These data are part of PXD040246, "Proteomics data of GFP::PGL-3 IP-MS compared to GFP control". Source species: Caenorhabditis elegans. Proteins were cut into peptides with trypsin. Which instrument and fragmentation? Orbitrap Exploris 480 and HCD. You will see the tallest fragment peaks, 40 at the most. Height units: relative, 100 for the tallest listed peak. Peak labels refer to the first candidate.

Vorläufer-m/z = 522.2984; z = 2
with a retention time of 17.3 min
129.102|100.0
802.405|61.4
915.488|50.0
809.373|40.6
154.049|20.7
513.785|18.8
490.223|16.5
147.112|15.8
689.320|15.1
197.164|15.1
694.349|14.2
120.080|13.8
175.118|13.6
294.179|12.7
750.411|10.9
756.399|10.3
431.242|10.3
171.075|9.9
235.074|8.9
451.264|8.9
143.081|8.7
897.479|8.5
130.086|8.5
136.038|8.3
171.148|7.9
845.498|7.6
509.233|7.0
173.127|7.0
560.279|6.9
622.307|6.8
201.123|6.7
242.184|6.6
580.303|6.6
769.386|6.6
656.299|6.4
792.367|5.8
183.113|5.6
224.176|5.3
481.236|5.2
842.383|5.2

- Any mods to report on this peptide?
  No, nothing to report.

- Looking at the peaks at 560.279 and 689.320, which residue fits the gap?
  A difference of 129.041 is observed; it matches glutamate (E), residue mass 129.043.

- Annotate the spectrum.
  147.112 (y1+); 294.179 (y2+); 431.242 (y3+); 560.279 (y4+); 689.320 (y5+); 802.405 (y6+); 915.488 (y7+); 242.184 (b2+); 750.411 (b6+); 897.479 (b7+); 129.102 (y1-H2O+); 130.086 (y1-NH3+); 224.176 (b2-H2O+); 513.785 (parent-NH3++); 509.233 (int(LEEH)); 120.080 (imm. F)

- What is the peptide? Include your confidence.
  1) KLLEEHFK [almost certain]

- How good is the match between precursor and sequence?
  By calculation the m/z is 522.2978, which means an error of +1.1 ppm.

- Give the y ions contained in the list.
  y1, y2, y3, y4, y5, y6 and y7.